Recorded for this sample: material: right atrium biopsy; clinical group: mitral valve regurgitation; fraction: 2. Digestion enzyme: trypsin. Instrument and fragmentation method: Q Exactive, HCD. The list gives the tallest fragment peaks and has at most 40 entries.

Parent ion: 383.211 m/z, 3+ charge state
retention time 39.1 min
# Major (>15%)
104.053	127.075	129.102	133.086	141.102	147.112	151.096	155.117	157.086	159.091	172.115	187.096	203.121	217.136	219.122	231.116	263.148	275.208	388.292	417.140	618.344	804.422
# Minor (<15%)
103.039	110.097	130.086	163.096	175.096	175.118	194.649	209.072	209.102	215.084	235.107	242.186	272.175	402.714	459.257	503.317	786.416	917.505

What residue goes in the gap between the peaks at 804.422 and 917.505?
That is a gap of 113.083, so it matches leucine or isoleucine (L/I) (residue mass 113.084).

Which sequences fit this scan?
VMIWDDLKK
Conf.: 99%
Competing matches: -

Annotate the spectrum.
imm(M) 104.053
y1-H2O 129.102
y1-NH3 130.086
y1 147.112
imm(W) 159.091
y3²⁺ 194.649
a2 203.121
b2 231.116
y2 275.208
y3 388.292
y6²⁺ 402.714
internal WDD 417.140
y7²⁺ 459.257
y4 503.317
y5 618.344
y6-H2O 786.416
y6 804.422
y7 917.505

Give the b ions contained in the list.
b2.

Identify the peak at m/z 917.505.
The ion y7 gives the peak at m/z 917.505; it corresponds to the last 7 residues (IWDDLKK), charge 1+.

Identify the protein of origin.
WD repeat domain phosphoinositide-interacting protein 3 (WDR45B, Q5MNZ6), residues 82 to 90.